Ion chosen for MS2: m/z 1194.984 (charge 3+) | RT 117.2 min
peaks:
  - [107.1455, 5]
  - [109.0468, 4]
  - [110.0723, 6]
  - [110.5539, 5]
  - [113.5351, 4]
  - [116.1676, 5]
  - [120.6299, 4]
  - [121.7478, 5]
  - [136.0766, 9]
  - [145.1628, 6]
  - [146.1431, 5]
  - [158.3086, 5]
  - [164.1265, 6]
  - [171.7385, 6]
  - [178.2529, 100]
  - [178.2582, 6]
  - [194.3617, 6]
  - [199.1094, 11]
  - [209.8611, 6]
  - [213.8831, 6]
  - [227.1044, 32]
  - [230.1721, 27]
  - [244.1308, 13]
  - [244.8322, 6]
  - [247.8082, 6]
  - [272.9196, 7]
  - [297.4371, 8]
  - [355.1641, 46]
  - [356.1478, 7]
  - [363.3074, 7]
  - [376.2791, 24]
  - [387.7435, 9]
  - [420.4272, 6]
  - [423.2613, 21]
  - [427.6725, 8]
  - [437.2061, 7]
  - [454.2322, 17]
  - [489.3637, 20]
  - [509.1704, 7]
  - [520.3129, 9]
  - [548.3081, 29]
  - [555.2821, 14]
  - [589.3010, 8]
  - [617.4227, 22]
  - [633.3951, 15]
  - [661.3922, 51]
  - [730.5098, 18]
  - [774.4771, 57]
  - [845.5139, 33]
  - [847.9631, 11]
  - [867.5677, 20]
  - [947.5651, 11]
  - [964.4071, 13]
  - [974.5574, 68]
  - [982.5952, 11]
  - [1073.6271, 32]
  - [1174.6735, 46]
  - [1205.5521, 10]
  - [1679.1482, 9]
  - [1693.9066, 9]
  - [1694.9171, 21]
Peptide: [+229.1629]-GGGFLLAEVTPEQVYVPEELNEDHLQLK[+229.1629]
Certainty: 0.99
Runners-up: none
Mods: a TMT 6/10/11-plex tag on the N-terminus and a TMT 6/10/11-plex tag on K28 | Molecular formula: C157[13C]8H258N36[15N]2O50 | Calculated monoisotopic mass: 3581.9023 Da | Protein: Acyl-CoA dehydrogenase domain protein (Dhaf_4530, B8FWN3) | Taxon: Desulfitobacterium hafniense | Stretches of unproven order: G1-F4, P11-V16, P17-E22
Fragment ions: 110.0723 immonium H; 136.0766 immonium Y; 199.1094 internal TP; 227.1044 internal PE; 230.1721 intact tag; 355.1641 internal PEQ; 356.1478 internal PEE; 376.2791 y(1)+; 454.2322 internal PEQV; 489.3637 y(2)+; 520.3129 a(4)+; 548.3081 b(4)+; 617.4227 y(3)+; 633.3951 a(5)+; 661.3922 b(5)+; 730.5098 y(4)+; 774.4771 b(6)+; 845.5139 b(7)+; 867.5677 y(5)+; 974.5574 b(8)+; 982.5952 y(6)+; 1073.6271 b(9)+; 1174.6735 b(10)+; 1693.9066 y(12)+

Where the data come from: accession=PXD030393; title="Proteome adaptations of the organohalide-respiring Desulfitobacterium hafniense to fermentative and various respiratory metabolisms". The analysed material came from Desulfitobacterium hafniense DCB-2. Sample details: strain: DCB-2; material: cells; extract: OFF-Gel peptide fraction; fraction: 01. The digesting enzyme was trypsin. Measured on Orbitrap Fusion Lumos (HCD).